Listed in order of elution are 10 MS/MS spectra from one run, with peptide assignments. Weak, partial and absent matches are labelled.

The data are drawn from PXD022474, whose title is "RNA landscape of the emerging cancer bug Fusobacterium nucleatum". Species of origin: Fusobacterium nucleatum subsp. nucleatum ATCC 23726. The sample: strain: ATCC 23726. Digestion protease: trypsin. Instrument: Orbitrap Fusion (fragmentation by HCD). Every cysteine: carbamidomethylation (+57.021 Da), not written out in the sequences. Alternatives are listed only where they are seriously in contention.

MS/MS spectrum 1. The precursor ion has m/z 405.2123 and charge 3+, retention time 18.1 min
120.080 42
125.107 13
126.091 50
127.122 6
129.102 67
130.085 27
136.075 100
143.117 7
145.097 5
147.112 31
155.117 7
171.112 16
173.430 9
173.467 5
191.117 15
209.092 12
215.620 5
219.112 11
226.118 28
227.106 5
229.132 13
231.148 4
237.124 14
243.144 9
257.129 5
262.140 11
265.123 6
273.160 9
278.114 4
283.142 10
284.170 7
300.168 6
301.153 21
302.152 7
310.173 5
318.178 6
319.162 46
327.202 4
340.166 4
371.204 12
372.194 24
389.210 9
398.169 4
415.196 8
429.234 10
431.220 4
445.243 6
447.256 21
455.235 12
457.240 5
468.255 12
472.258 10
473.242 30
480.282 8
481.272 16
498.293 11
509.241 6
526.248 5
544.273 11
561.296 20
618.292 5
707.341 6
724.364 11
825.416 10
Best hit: [+42.0106]-KFATYNKGDK, fairly high, 90%
Ion assignments:
120.080 42 imm(F)
125.107 13 none
126.091 50 none
127.122 6 none
129.102 67 y1-18
130.085 27 y1-17
136.075 100 imm(Y)
143.117 7 a1
145.097 5 none
147.112 31 y1
155.117 7 none
171.112 16 b1
173.430 9 none
173.467 5 none
191.117 15 internal FA-28
209.092 12 none
215.620 5 y4-17^2+
219.112 11 internal FA
226.118 28 none
227.106 5 none
229.132 13 none
231.148 4 none
237.124 14 b4-17^2+
243.144 9 internal NK
257.129 5 none
262.140 11 y2
265.123 6 none
273.160 9 none
278.114 4 internal YN
283.142 10 none
284.170 7 none
300.168 6 b2-18
301.153 21 b2-17
302.152 7 none
310.173 5 none
318.178 6 b2
319.162 46 y3
327.202 4 none
340.166 4 none
371.204 12 b3-18
372.194 24 b3-17
389.210 9 none
398.169 4 none
415.196 8 internal NKGD
429.234 10 none
431.220 4 none
445.243 6 none
447.256 21 y4
455.235 12 none
457.240 5 none
468.255 12 none
472.258 10 b4-18
473.242 30 b4-17
480.282 8 none
481.272 16 none
498.293 11 none
509.241 6 none
526.248 5 none
544.273 11 y5-17
561.296 20 y5
618.292 5 none
707.341 6 y6-17
724.364 11 y6
825.416 10 y7

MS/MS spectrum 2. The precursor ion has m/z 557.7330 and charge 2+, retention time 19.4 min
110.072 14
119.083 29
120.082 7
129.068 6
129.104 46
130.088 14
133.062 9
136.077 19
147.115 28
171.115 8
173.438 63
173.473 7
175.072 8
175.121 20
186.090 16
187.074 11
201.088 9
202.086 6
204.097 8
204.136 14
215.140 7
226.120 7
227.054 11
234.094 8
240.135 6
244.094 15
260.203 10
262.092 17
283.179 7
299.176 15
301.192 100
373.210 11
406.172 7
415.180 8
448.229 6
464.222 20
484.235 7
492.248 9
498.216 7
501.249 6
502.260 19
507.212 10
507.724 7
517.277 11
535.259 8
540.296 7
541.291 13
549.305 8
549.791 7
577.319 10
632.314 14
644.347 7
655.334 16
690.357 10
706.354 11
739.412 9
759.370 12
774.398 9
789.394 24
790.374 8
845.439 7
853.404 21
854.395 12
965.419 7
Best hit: TCM[+15.9949]ELM[+31.9898]PGK, fairly high, 90%
Ion assignments:
110.072 14 none
119.083 29 none
120.082 7 none
129.068 6 none
129.104 46 y1-18
130.088 14 y1-17
133.062 9 none
136.077 19 none
147.115 28 y1
171.115 8 none
173.438 63 none
173.473 7 none
175.072 8 none
175.121 20 none
186.090 16 none
187.074 11 none
201.088 9 none
202.086 6 none
204.097 8 none
204.136 14 y2
215.140 7 none
226.120 7 none
227.054 11 none
234.094 8 a2
240.135 6 none
244.094 15 none
260.203 10 none
262.092 17 b2
283.179 7 y3-18
299.176 15 none
301.192 100 y3
373.210 11 none
406.172 7 none
415.180 8 none
448.229 6 none
464.222 20 y4
484.235 7 none
492.248 9 none
498.216 7 y8-18^2+
501.249 6 none
502.260 19 none
507.212 10 y8^2+
507.724 7 none
517.277 11 none
535.259 8 none
540.296 7 none
541.291 13 none
549.305 8 none
549.791 7 none
577.319 10 none
632.314 14 none
644.347 7 none
655.334 16 none
690.357 10 none
706.354 11 y6
739.412 9 none
759.370 12 none
774.398 9 none
789.394 24 y7-64
790.374 8 none
845.439 7 none
853.404 21 none
854.395 12 none
965.419 7 none

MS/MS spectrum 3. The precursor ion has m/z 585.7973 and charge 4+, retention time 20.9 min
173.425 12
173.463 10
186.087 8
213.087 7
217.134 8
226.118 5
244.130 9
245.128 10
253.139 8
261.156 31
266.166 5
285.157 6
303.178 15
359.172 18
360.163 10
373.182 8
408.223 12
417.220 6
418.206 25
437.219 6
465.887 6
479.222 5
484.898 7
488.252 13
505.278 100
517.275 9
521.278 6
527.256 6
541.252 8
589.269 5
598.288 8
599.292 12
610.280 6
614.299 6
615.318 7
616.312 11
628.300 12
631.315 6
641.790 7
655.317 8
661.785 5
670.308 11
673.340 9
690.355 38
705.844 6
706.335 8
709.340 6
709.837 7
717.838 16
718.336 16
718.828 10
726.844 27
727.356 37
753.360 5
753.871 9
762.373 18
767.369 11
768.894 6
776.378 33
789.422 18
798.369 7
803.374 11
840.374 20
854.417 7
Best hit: LGYQHKW[+15.9949]AGHNSGVVGQPFNK, very low, 30%
Ion assignments:
173.425 12 none
173.463 10 none
186.087 8 internal GQ
213.087 7 none
217.134 8 internal PF-28
226.118 5 internal QP
244.130 9 y2-17
245.128 10 internal PF
253.139 8 y4^2+
261.156 31 y2
266.166 5 none
285.157 6 internal VGQ
303.178 15 none
359.172 18 internal PFN
360.163 10 none
373.182 8 none
408.223 12 y3
417.220 6 none
418.206 25 none
437.219 6 none
465.887 6 b12^3+
479.222 5 none
484.898 7 b13^3+
488.252 13 y4-17
505.278 100 y4
517.275 9 none
521.278 6 none
527.256 6 none
541.252 8 none
589.269 5 b10-17^2+
598.288 8 none
599.292 12 b5
610.280 6 none
614.299 6 none
615.318 7 none
616.312 11 y5-17
628.300 12 none
631.315 6 none
641.790 7 none
655.317 8 none
661.785 5 none
670.308 11 none
673.340 9 y6-17
690.355 38 y6
705.844 6 none
706.335 8 none
709.340 6 none
709.837 7 none
717.838 16 b13-18^2+
718.336 16 b13-17^2+
718.828 10 none
726.844 27 b13^2+
727.356 37 none
753.360 5 none
753.871 9 none
762.373 18 none
767.369 11 b14-18^2+
768.894 6 none
776.378 33 b14^2+
789.422 18 y7
798.369 7 none
803.374 11 none
840.374 20 none
854.417 7 b16^2+

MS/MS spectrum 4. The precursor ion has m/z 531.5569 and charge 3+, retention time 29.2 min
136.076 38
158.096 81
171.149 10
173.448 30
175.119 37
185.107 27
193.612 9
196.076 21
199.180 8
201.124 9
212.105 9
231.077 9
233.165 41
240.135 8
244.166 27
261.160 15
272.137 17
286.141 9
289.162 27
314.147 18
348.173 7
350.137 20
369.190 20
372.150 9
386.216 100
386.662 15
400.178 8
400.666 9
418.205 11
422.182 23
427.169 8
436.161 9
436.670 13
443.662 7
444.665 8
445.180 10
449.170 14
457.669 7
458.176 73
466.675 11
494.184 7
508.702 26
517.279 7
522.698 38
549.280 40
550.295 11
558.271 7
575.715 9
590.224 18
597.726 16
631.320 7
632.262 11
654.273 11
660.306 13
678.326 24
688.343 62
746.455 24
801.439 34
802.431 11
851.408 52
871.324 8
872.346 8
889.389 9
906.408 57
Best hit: GDIIFDTDEYPNR, carrying a calcium ion in place of two protons (+37.947 Da) at an undetermined site, fairly high, 90%
Ion assignments:
136.076 38 imm(Y)
158.096 81 none
171.149 10 none
173.448 30 none
175.119 37 y1
185.107 27 none
193.612 9 y3^2+
196.076 21 none
199.180 8 none
201.124 9 none
212.105 9 none
231.077 9 none
233.165 41 none
240.135 8 none
244.166 27 none
261.160 15 none
272.137 17 y2-17
286.141 9 b3
289.162 27 y2
314.147 18 none
348.173 7 none
350.137 20 none
369.190 20 y3-17
372.150 9 none
386.216 100 y3
386.662 15 none
400.178 8 none
400.666 9 none
418.205 11 none
422.182 23 none
427.169 8 none
436.161 9 none
436.670 13 none
443.662 7 none
444.665 8 none
445.180 10 none
449.170 14 none
457.669 7 y7-18^2+
458.176 73 none
466.675 11 y7^2+
494.184 7 none
508.702 26 none
517.279 7 none
522.698 38 none
549.280 40 y4
550.295 11 none
558.271 7 none
575.715 9 none
590.224 18 none
597.726 16 y9^2+
631.320 7 none
632.262 11 none
654.273 11 y10^2+
660.306 13 y5-18
678.326 24 y5
688.343 62 none
746.455 24 none
801.439 34 none
802.431 11 none
851.408 52 none
871.324 8 none
872.346 8 none
889.389 9 none
906.408 57 none

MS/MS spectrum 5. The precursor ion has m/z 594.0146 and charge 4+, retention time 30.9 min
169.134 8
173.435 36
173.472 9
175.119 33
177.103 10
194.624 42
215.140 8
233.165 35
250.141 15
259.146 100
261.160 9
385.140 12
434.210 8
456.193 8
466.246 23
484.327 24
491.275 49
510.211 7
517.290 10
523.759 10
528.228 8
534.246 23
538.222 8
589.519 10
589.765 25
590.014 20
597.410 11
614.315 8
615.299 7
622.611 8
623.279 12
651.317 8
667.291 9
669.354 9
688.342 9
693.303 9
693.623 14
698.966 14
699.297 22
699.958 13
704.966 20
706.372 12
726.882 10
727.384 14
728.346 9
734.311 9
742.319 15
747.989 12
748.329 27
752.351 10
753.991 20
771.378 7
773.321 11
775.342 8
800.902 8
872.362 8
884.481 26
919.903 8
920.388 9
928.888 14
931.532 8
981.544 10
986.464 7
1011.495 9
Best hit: LFNDEVNWDRDWLDEGRR plus a calcium ion in place of two protons (+37.947 Da), site not determined, low, 40%
Ion assignments:
169.134 8 none
173.435 36 none
173.472 9 none
175.119 33 y1
177.103 10 none
194.624 42 y3^2+
215.140 8 none
233.165 35 a2
250.141 15 y4-18^2+
259.146 100 y4^2+
261.160 9 b2
385.140 12 none
434.210 8 none
456.193 8 none
466.246 23 y7^2+
484.327 24 none
491.275 49 none
510.211 7 none
517.290 10 y4
523.759 10 y8^2+
528.228 8 none
534.246 23 none
538.222 8 none
589.519 10 precursor-18^4+
589.765 25 precursor-17^4+
590.014 20 precursor-17^4+ iso1
597.410 11 none
614.315 8 none
615.299 7 none
622.611 8 none
623.279 12 none
651.317 8 none
667.291 9 none
669.354 9 none
688.342 9 none
693.303 9 none
693.623 14 none
698.966 14 none
699.297 22 none
699.958 13 none
704.966 20 y16^3+
706.372 12 none
726.882 10 none
727.384 14 y6-18
728.346 9 none
734.311 9 none
742.319 15 none
747.989 12 none
748.329 27 none
752.351 10 y11^2+
753.991 20 y17^3+
771.378 7 none
773.321 11 none
775.342 8 none
800.902 8 none
872.362 8 none
884.481 26 none
919.903 8 none
920.388 9 none
928.888 14 b14^2+
931.532 8 none
981.544 10 none
986.464 7 none
1011.495 9 none

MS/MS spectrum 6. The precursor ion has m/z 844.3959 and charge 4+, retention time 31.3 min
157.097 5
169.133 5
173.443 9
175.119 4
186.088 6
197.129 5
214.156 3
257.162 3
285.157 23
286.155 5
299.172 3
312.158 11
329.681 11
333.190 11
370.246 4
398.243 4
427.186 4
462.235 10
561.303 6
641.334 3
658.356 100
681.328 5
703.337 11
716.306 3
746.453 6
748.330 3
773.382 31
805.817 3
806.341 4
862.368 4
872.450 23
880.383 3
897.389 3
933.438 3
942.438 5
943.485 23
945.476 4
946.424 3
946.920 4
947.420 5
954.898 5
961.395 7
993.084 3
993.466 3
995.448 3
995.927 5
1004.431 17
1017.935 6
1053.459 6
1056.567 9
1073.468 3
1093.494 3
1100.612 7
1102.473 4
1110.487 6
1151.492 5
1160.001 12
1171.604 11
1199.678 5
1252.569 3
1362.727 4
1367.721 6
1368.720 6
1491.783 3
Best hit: VGQIYNEEEKDSVTYVDPVDIAVDPVEGTR and a calcium ion in place of two protons (+37.947 Da), position not fixed by the fragments, fairly high, 90%
Ion assignments:
157.097 5 b2
169.133 5 internal PV-28
173.443 9 none
175.119 4 y1
186.088 6 internal GQ
197.129 5 internal PV
214.156 3 none
257.162 3 a3
285.157 23 b3
286.155 5 none
299.172 3 internal GQI
312.158 11 internal VDP
329.681 11 y6^2+
333.190 11 y3
370.246 4 a4
398.243 4 b4
427.186 4 internal DPVD
462.235 10 y4
561.303 6 b5
641.334 3 y6-17
658.356 100 y6
681.328 5 none
703.337 11 none
716.306 3 none
746.453 6 none
748.330 3 none
773.382 31 y7
805.817 3 none
806.341 4 none
862.368 4 none
872.450 23 y8
880.383 3 none
897.389 3 b15^2+
933.438 3 b8
942.438 5 none
943.485 23 y9
945.476 4 none
946.424 3 none
946.920 4 b16^2+
947.420 5 b16^2+ iso1
954.898 5 none
961.395 7 none
993.084 3 none
993.466 3 none
995.448 3 none
995.927 5 b17-17^2+
1004.431 17 b17^2+
1017.935 6 none
1053.459 6 none
1056.567 9 y10
1073.468 3 none
1093.494 3 b19-18^2+
1100.612 7 none
1102.473 4 b19^2+
1110.487 6 none
1151.492 5 b20-17^2+
1160.001 12 b20^2+
1171.604 11 y11
1199.678 5 none
1252.569 3 none
1362.727 4 none
1367.721 6 y13
1368.720 6 y13 iso1
1491.783 3 none

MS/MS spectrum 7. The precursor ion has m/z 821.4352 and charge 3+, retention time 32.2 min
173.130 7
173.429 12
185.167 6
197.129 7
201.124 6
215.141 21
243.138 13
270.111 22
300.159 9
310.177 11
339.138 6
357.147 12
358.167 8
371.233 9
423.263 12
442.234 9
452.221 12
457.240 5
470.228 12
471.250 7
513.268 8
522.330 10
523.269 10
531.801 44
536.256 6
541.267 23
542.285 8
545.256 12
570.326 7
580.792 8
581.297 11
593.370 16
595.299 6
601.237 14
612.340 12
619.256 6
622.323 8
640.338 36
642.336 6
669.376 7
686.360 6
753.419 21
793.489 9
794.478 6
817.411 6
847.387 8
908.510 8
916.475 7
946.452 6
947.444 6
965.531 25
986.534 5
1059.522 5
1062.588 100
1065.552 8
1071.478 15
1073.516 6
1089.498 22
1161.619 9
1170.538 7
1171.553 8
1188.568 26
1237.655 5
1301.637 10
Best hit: ELN[+0.9840]NM[+15.9949]INKDVLVPGDSIAVLYK, medium, 70% / ELNN[+0.9840]M[+15.9949]INKDVLVPGDSIAVLYK, very low, 20% / ELNNM[+15.9949]IN[+0.9840]KDVLVPGDSIAVLYK, very low, 5%
The peaks do not settle the modification site.
Ion assignments for the leading candidate:
173.130 7 internal SI-28
173.429 12 none
185.167 6 none
197.129 7 internal VP
201.124 6 internal SI
215.141 21 a2
243.138 13 b2
270.111 22 internal PGD
300.159 9 none
310.177 11 y2
339.138 6 none
357.147 12 none
358.167 8 b3
371.233 9 internal SIAV
423.263 12 y3
442.234 9 none
452.221 12 none
457.240 5 none
470.228 12 internal PGDSI
471.250 7 none
513.268 8 none
522.330 10 y4
523.269 10 none
531.801 44 y10^2+
536.256 6 b9-18^2+
541.267 23 internal PGDSIA
542.285 8 none
545.256 12 b9^2+
570.326 7 none
580.792 8 none
581.297 11 none
593.370 16 y5
595.299 6 none
601.237 14 b5-18
612.340 12 none
619.256 6 b5
622.323 8 none
640.338 36 none
642.336 6 b11-18^2+
669.376 7 none
686.360 6 none
753.419 21 none
793.489 9 y7
794.478 6 none
817.411 6 none
847.387 8 none
908.510 8 y8
916.475 7 none
946.452 6 none
947.444 6 none
965.531 25 y9
986.534 5 none
1059.522 5 none
1062.588 100 y10
1065.552 8 none
1071.478 15 b9-18
1073.516 6 none
1089.498 22 b9
1161.619 9 none
1170.538 7 b10-18
1171.553 8 b10-17
1188.568 26 b10
1237.655 5 b11-64
1301.637 10 b11

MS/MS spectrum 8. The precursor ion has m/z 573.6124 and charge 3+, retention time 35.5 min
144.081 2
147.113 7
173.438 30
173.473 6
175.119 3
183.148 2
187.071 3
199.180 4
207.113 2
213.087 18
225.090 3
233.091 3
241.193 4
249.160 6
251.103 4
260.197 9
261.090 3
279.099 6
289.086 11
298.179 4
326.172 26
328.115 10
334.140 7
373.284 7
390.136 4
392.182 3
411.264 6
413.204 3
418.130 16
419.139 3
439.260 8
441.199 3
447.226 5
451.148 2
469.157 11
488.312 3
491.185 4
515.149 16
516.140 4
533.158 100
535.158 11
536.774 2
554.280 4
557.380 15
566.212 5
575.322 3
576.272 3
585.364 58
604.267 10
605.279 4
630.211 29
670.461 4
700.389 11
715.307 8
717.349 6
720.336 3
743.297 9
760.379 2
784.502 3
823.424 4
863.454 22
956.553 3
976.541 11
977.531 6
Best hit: [+26.0157]-M[+15.9949]DEDPLLYDPDIIK, fairly high, 90%
Ion assignments:
144.081 2 none
147.113 7 y1
173.438 30 none
173.473 6 none
175.119 3 none
183.148 2 none
187.071 3 none
199.180 4 none
207.113 2 none
213.087 18 internal DP
225.090 3 b2-64
233.091 3 none
241.193 4 none
249.160 6 none
251.103 4 internal YD-28
260.197 9 y2
261.090 3 a2
279.099 6 internal YD
289.086 11 b2
298.179 4 none
326.172 26 internal DPL
328.115 10 internal DPD
334.140 7 none
373.284 7 y3
390.136 4 a3
392.182 3 internal LYD
411.264 6 none
413.204 3 none
418.130 16 b3
419.139 3 none
439.260 8 internal DPLL
441.199 3 internal DPDI
447.226 5 none
451.148 2 none
469.157 11 b4-64
488.312 3 y4
491.185 4 none
515.149 16 b4-18
516.140 4 none
533.158 100 b4
535.158 11 none
536.774 2 none
554.280 4 none
557.380 15 none
566.212 5 b5-64
575.322 3 none
576.272 3 none
585.364 58 y5
604.267 10 none
605.279 4 none
630.211 29 b5
670.461 4 none
700.389 11 y6
715.307 8 none
717.349 6 none
720.336 3 none
743.297 9 b6
760.379 2 none
784.502 3 none
823.424 4 none
863.454 22 y7
956.553 3 none
976.541 11 y8
977.531 6 none

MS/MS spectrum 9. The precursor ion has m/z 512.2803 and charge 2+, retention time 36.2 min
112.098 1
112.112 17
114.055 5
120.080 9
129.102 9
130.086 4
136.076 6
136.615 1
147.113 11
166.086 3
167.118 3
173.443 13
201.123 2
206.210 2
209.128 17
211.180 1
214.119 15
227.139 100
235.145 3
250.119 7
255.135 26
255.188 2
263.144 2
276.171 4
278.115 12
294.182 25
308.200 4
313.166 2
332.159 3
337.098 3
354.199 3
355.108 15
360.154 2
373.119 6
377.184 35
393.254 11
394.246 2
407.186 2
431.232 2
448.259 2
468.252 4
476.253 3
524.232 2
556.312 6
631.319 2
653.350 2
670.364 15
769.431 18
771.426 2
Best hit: [+26.0157]-DLVNYVFK, fairly high, 85%
Ion assignments:
112.098 1 none
112.112 17 none
114.055 5 a1
120.080 9 imm(F)
129.102 9 y1-18
130.086 4 y1-17
136.076 6 imm(Y)
136.615 1 none
147.113 11 y1
166.086 3 none
167.118 3 none
173.443 13 none
201.123 2 none
206.210 2 none
209.128 17 none
211.180 1 none
214.119 15 internal VN
227.139 100 a2
235.145 3 none
250.119 7 internal NY-28
255.135 26 b2
255.188 2 none
263.144 2 none
276.171 4 y2-18
278.115 12 internal NY
294.182 25 y2
308.200 4 none
313.166 2 none
332.159 3 none
337.098 3 none
354.199 3 b3
355.108 15 none
360.154 2 none
373.119 6 none
377.184 35 internal VNY
393.254 11 y3
394.246 2 none
407.186 2 none
431.232 2 none
448.259 2 none
468.252 4 b4
476.253 3 internal VNYV
524.232 2 none
556.312 6 y4
631.319 2 b5
653.350 2 none
670.364 15 y5
769.431 18 y6
771.426 2 none

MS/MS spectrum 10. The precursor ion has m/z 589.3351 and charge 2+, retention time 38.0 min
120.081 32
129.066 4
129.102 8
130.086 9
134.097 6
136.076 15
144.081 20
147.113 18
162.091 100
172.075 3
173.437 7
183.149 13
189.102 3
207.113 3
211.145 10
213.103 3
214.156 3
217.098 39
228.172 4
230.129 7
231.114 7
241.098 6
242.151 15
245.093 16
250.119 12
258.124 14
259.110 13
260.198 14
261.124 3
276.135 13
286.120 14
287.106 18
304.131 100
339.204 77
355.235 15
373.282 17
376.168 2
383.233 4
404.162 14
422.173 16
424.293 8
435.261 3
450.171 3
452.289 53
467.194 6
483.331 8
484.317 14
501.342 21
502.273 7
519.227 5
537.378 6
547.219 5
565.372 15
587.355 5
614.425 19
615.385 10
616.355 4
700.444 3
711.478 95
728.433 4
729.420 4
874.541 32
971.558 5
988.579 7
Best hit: [+42.0106]-FNYPIQLLK, medium, 75%
Ion assignments:
120.081 32 imm(F)
129.066 4 none
129.102 8 y1-18
130.086 9 y1-17
134.097 6 none
136.076 15 imm(Y)
144.081 20 none
147.113 18 y1
162.091 100 a1
172.075 3 none
173.437 7 none
183.149 13 internal PI-28
189.102 3 none
207.113 3 none
211.145 10 internal PI
213.103 3 none
214.156 3 internal IQ-28
217.098 39 none
228.172 4 none
230.129 7 none
231.114 7 none
241.098 6 none
242.151 15 internal IQ
245.093 16 none
250.119 12 none
258.124 14 none
259.110 13 none
260.198 14 y2
261.124 3 internal YP
276.135 13 a2
286.120 14 b2-18
287.106 18 b2-17
304.131 100 b2
339.204 77 internal PIQ
355.235 15 internal IQL
373.282 17 y3
376.168 2 none
383.233 4 none
404.162 14 none
422.173 16 none
424.293 8 none
435.261 3 none
450.171 3 b3-17
452.289 53 internal PIQL
467.194 6 b3
483.331 8 y4-18
484.317 14 y4-17
501.342 21 y4
502.273 7 none
519.227 5 none
537.378 6 none
547.219 5 b4-17
565.372 15 internal PIQLL
587.355 5 none
614.425 19 y5
615.385 10 none
616.355 4 none
700.444 3 none
711.478 95 y6
728.433 4 none
729.420 4 none
874.541 32 y7
971.558 5 y8-17
988.579 7 y8